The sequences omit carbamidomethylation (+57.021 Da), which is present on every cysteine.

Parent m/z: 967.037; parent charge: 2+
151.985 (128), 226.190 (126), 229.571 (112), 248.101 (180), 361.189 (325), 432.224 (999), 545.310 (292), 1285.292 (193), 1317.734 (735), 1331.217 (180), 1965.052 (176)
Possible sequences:
1. [Carbamyl]-FGLALASIEVDSVLAKEK: 40%
Precursor neutral mass: 1932.059 Da
Ions assigned:
151.985 128 none
226.190 126 none
229.571 112 none
248.101 180 b2+
361.189 325 b3+
432.224 999 b4+
545.310 292 b5+
1285.292 193 none
1317.734 735 y12+
1331.217 180 none
1965.052 176 none

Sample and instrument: The sample under study is from Nitrososphaera viennensis EN76. Sample details: strain: EN76; material: cells; treatment: copper limitation (TETA chelator); time: 13 days; extract: TRIzol protein extract. Digestion protease: trypsin. Data acquired on Q Exactive Plus. Fragment peaks have been charge-reduced to 1+ wherever their charge could be determined.